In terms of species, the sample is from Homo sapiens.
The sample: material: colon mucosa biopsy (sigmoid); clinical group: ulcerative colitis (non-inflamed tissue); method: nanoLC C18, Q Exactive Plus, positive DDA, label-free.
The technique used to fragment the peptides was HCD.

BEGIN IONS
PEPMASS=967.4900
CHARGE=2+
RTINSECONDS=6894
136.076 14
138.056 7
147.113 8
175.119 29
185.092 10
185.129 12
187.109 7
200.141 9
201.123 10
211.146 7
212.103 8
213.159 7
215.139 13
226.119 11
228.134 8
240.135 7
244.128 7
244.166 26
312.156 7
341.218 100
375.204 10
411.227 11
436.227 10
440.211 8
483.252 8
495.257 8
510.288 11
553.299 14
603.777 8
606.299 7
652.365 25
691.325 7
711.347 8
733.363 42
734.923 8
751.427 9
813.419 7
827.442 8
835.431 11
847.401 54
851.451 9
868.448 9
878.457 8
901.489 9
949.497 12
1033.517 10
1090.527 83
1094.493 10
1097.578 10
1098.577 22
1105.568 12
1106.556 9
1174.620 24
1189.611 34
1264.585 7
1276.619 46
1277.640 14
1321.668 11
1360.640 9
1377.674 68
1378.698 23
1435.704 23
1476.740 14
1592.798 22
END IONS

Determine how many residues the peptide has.
Peptide length = 19 residues.

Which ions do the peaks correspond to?
m/z 175.119: y(1) +R
m/z 436.227: y(3) +NF
m/z 733.363: y(6) +PAE
m/z 847.401: y(7) +N
m/z 1033.517: y(9) +SV
m/z 1090.527: y(10) +G
m/z 1189.611: y(11) +V
m/z 1276.619: y(12) +S
m/z 1377.674: y(13) +T
m/z 1476.740: y(14) +V
m/z 185.129: b(2) +LA
m/z 1360.640: y(13)-17
m/z 440.211: b(5)-18
m/z 226.119: internal-GSV-18
m/z 244.128: internal-GSV

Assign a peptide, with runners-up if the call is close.
  LAEGSVTSVGSVNPAENFR (0.99)

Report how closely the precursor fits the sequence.
The deviation from the calculated m/z of 967.4843 is +5.9 ppm.

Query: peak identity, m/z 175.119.
mz=175.119; ion=y(1); description=the last residue (R), charge 1+

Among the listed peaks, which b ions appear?
b2.

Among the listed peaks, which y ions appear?
y1, y3, y6, y7, y9, y10, y11, y12, y13 and y14.